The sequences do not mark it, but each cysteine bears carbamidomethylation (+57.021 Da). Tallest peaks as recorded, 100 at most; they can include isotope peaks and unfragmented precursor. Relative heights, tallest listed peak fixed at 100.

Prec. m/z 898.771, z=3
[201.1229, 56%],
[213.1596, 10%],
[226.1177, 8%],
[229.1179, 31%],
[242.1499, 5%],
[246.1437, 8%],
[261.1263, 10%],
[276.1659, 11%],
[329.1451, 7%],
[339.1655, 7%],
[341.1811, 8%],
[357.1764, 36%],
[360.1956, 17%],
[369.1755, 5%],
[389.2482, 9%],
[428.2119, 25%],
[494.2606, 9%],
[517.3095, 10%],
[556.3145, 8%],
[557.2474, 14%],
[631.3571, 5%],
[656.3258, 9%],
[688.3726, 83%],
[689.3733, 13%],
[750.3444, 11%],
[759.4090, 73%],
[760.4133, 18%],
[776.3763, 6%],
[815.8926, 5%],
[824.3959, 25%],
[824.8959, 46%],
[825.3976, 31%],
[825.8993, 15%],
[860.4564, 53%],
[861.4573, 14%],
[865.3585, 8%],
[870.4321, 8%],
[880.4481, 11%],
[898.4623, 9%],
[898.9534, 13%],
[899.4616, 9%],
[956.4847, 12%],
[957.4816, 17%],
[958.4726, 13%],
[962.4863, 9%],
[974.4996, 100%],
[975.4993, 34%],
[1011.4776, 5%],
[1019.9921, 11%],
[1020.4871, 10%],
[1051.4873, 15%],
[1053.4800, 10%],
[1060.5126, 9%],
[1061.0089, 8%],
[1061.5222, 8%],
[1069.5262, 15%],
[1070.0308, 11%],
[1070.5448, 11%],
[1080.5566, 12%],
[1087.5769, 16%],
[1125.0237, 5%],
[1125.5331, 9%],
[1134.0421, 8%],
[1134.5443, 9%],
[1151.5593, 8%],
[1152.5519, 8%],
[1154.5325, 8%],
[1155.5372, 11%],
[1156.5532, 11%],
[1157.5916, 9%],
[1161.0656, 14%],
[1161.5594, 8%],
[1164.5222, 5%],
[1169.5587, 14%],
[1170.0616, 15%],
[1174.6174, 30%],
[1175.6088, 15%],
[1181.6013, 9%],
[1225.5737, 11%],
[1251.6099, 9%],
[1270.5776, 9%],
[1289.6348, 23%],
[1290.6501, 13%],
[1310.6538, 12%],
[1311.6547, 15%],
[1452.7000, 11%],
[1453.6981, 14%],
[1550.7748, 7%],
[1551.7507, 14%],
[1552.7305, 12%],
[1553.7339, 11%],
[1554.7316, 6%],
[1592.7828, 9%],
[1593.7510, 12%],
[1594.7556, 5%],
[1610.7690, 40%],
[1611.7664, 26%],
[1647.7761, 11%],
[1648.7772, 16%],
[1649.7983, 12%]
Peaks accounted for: y2 +TR = 276.1659, y3 +L = 389.2482, y4 +Q = 517.3095, y5 +N = 631.3571, y6 +G = 688.3726, y7 +A = 759.4090, y8 +T = 860.4564, y9 +N = 974.4996, y10 +L = 1087.5769, y11 +S = 1174.6174, y12 +D = 1289.6348, y13 +Y = 1452.7000, y15 +GT = 1610.7690, y18(2+) +ANK = 962.4863, y19(2+) +D = 1019.9921, y20(2+) +V = 1069.5262, y21(2+) +E = 1134.0421, y22(2+) +A = 1169.5587, b2 +DL = 229.1179, b3 +Q = 357.1764, b4 +A = 428.2119, b5 +E = 557.2474, b6 +V = 656.3258, y9-H2O = 956.4847, y9-NH3 = 957.4816, y11-NH3 = 1157.5916, y15-H2O = 1592.7828, y15-NH3 = 1593.7510, y19-NH3(2+) = 1011.4776, y20-H2O(2+) = 1060.5126, y21-H2O(2+) = 1125.0237, y21-NH3(2+) = 1125.5331, y22-NH3(2+) = 1161.0656, b3-H2O = 339.1655, b12-NH3 = 1225.5737, a2 = 201.1229, internal-LQ = 242.1499, internal-QAE = 329.1451, y6 M+1 = 689.3733, y7 M+1 = 760.4133, y8 M+1 = 861.4573, y9 M+1 = 975.4993, y19(2+) M+1 = 1020.4871, y20-H2O(2+) M+1 = 1061.0089, y20(2+) M+1 = 1070.0308, y21(2+) M+1 = 1134.5443, y22-NH3(2+) M+1 = 1161.5594, y22(2+) M+1 = 1170.0616, y13 M+1 = 1453.6981, y15-NH3 M+1 = 1594.7556, y15 M+1 = 1611.7664
Candidate: DLQAEVDANKGTYDSLNTAGNQLTR
ID confidence: 99%
Cleavages seen: 19 of 24
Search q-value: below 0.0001
Protein match: Dystrophin, isoforms A/C/F/G/H,Dystrophin-related protein 2,Utrophin,Dystrophin,Dystrophin, isoform E,Dystrophin, isoform B,Dystrophin, isoform D (MEDL_12106, A0A8S3QP07)
Protein positions: 18-42
Measured neutral mass: 2693.291 Da

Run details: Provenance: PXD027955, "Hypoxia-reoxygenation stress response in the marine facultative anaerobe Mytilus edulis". The sample originates from Mytilus edulis. Conditions of this sample: material: digestive gland mitochondria; extract: phosphoprotein enrichment; treatment: normoxic control. Digestion was done with trypsin. Instrument | Q Exactive.